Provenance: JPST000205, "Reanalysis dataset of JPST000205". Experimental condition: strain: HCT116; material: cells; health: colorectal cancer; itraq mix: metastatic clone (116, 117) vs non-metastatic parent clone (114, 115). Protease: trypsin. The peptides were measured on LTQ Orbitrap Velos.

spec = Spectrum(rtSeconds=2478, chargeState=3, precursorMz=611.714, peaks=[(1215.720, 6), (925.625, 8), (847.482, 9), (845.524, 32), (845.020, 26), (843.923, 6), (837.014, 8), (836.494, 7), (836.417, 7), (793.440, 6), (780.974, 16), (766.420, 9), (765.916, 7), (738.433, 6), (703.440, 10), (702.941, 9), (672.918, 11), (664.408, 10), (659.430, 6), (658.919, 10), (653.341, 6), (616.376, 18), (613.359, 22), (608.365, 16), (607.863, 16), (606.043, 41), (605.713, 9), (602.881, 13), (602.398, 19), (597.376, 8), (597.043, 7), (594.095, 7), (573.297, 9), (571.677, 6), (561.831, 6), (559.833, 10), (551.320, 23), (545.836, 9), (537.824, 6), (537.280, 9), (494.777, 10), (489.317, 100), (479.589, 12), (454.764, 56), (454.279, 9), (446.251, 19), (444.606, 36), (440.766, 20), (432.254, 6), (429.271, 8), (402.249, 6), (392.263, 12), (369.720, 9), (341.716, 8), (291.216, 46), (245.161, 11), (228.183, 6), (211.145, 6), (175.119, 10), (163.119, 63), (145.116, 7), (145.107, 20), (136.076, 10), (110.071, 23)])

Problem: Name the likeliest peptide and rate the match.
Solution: (itraq4)-QRPRPEPLIIPTK(itraq4) [99%]

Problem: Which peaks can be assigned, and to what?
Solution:
211.145,int. PL
245.161,y3²⁺
291.216,y1
341.716,b4²⁺
392.263,y2
429.271,b2
446.251,b6-NH3²⁺
454.764,b6²⁺
489.317,y3
494.777,b7-NH3²⁺
551.320,b8-NH3²⁺
559.833,b8²⁺
602.398,y4
605.713,precursor-H2O³⁺
606.043,precursor-NH3³⁺
607.863,b9-NH3²⁺
608.365,b9-NH3²⁺+i
616.376,b9²⁺
672.918,b10²⁺
702.941,y11²⁺
703.440,y11²⁺+i
925.625,y7

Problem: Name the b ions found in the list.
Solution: b2, b4, b6, b8, b9 and b10.

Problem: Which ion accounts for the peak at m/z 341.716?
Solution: The ion at m/z 341.716 is b4²⁺, corresponding to the first 4 residues (QRPR), charge 2+.

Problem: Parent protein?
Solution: Mitotic deacetylase-associated SANT domain protein (MIDEAS, Q6PJG2), residues 602 to 614.